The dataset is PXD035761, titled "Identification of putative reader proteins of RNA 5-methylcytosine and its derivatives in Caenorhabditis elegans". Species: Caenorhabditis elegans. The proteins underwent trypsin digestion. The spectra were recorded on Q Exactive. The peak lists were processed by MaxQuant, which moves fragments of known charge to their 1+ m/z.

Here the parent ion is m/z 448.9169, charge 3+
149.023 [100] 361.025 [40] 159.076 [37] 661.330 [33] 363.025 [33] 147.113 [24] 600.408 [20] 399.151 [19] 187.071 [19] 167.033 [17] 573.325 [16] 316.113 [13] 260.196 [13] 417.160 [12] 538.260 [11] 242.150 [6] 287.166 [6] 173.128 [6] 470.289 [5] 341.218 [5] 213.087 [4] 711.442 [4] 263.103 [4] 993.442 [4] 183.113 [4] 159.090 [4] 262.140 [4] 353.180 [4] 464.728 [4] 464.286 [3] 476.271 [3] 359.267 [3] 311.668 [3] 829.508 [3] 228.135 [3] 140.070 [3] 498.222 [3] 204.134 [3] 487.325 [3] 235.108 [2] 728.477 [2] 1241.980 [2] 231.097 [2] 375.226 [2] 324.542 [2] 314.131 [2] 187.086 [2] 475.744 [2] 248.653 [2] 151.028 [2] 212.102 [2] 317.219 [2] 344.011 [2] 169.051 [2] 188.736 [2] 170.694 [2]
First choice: DAETVTQLQVLK (confidence 99%)
PTMs: none
Calculated mass: 1343.7296 Da
Mass error: -0.6 ppm
Share of listed intensity explained: 35%
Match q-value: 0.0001
Residues whose order the peaks leave open: D1-A2
Interpreted peaks:
149.023 [100][?] 361.025 [40][?] 159.076 [37][a2] 661.330 [33][?] 363.025 [33][?] 147.113 [24][y1] 600.408 [20][y5] 399.151 [19][b4-H2O] 187.071 [19][b2] 167.033 [17][?] 573.325 [16][?] 316.113 [13][b3] 260.196 [13][y2] 417.160 [12][b4] 538.260 [11][?] 242.150 [6][?] 287.166 [6][?] 173.128 [6][?] 470.289 [5][y4-NH3] 341.218 [5][int(LQV)] 213.087 [4][?] 711.442 [4][y6-NH3] 263.103 [4][?] 993.442 [4][?] 183.113 [4][?] 159.090 [4][?] 262.140 [4][?] 353.180 [4][?] 464.728 [4][?] 464.286 [3][?] 476.271 [3][?] 359.267 [3][y3] 311.668 [3][?] 829.508 [3][y7] 228.135 [3][?] 140.070 [3][?] 498.222 [3][b5-H2O] 204.134 [3][?] 487.325 [3][y4] 235.108 [2][?] 728.477 [2][y6] 1241.980 [2][?] 231.097 [2][?] 375.226 [2][?] 324.542 [2][?] 314.131 [2][?] 187.086 [2][?] 475.744 [2][?] 248.653 [2][?] 151.028 [2][?] 212.102 [2][?] 317.219 [2][?] 344.011 [2][?] 169.051 [2][?] 188.736 [2][?] 170.694 [2][?]